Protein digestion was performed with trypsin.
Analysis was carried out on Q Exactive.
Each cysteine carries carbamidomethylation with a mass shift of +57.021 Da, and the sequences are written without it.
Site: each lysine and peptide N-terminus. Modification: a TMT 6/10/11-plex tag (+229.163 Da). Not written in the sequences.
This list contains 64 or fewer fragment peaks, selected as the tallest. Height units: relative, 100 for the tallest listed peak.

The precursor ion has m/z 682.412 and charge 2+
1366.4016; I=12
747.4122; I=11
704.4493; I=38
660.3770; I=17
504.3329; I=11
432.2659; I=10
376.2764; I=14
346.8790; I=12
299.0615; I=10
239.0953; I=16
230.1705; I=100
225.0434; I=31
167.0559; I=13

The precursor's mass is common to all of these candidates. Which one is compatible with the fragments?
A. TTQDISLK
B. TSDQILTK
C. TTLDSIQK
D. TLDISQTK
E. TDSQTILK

Which one? C, TTLDSIQK. Matches among the b and y ions: 2 for A, 1 for B, 6 for C, 1 for D and 1 for E.

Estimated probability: 0.99
Peak labels: {"376.2764": "y1", "504.3329": "y2", "704.4493": "y4", "432.2659": "b2", "660.3770": "b4", "747.4122": "b5", "230.1705": "cleaved tag"}